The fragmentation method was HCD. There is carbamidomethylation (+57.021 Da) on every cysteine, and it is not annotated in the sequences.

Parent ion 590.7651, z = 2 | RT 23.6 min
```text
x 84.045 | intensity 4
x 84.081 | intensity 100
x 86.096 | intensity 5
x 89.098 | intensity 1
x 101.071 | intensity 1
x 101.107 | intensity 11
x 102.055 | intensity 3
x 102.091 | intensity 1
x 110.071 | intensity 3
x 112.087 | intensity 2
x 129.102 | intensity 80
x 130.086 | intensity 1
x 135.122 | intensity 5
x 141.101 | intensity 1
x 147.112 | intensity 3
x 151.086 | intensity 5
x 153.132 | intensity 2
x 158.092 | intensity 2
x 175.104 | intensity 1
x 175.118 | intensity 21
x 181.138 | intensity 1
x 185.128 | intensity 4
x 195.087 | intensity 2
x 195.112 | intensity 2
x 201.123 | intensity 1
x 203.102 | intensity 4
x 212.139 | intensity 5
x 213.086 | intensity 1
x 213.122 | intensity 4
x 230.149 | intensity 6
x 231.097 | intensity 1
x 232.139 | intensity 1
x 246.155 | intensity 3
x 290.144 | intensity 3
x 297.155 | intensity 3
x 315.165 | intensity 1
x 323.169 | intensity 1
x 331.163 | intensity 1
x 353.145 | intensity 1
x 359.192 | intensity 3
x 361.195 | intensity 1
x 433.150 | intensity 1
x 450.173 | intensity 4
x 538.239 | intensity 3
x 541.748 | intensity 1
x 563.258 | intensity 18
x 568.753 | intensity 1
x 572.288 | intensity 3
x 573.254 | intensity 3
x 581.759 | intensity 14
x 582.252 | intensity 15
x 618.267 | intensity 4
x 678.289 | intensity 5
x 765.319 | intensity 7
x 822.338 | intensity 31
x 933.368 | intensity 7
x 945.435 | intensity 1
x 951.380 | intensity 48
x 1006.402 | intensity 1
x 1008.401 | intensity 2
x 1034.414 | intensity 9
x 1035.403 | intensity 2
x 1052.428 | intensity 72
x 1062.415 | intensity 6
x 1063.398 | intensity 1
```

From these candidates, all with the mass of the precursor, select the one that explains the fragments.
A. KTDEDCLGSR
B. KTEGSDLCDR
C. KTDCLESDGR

(B)
Ion types: b and y; matched: 5 for A, 13 for B and 6 for C.

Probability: 0.99
Identified fragments: 84.045 [imm E-H2O] | 84.081 [imm K-NH3] | 86.096 [imm L/I] | 101.107 [a1] | 102.055 [imm E] | 112.087 [imm R-NH3] | 158.092 [y1-NH3] | 175.118 [y1] | 203.102 [int. TE-CO] | 212.139 [b2-H2O] | 213.086 [int. TE-H2O] | 213.122 [b2-NH3] | 230.149 [b2] | 231.097 [int. TE] | 290.144 [y2] | 359.192 [b3] | 433.150 [y3-NH3] | 450.173 [y3] | 563.258 [y4] | 581.759 [parent-H2O^2+] | 582.252 [parent-NH3^2+] | 618.267 [b6] | 678.289 [y5] | 765.319 [y6] | 822.338 [y7] | 933.368 [y8-H2O] | 951.380 [y8] | 1006.402 [b9] | 1034.414 [y9-H2O] | 1035.403 [y9-NH3] | 1052.428 [y9]